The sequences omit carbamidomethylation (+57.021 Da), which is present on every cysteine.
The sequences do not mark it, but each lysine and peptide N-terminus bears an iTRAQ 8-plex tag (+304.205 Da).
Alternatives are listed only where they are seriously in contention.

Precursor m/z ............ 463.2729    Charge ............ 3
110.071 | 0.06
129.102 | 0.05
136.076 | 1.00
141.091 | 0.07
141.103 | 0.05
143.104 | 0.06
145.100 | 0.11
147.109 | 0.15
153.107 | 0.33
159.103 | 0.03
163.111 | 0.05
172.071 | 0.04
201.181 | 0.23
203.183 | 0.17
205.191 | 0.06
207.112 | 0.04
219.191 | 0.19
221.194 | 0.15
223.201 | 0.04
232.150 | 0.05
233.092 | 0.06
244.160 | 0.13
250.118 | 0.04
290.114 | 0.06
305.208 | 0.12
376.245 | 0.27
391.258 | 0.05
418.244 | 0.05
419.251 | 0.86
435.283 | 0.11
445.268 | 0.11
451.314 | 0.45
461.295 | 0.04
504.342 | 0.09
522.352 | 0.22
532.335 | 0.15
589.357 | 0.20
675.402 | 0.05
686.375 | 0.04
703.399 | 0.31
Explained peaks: {"451.31": "y1", "522.35": "y2", "419.25": "b1", "532.34": "b2", "589.36": "b3", "703.40": "b4", "686.38": "b4-17", "391.26": "a1", "504.34": "a2", "675.40": "a4", "172.07": "int GN", "136.08": "imm Y", "305.21": "tag ion"}
Best match: NLGNYAK 0.99
Mods: only the fixed ones; Elemental formula: C48[13C]14H102N16[15N]2O17; Monoisotopic mass: 1386.8081 Da; Precursor error: -8.1 ppm; Matched intensity: 56%; Order taken from the database: none

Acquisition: The origin of the sample is Capra hircus. Recorded for this sample: strain: Anhui white goat; material: ovary; itraq mix: prepubertal and pubertal ovaries. The proteins were cleaved with trypsin. What were the spectra measured on? Q Exactive HF.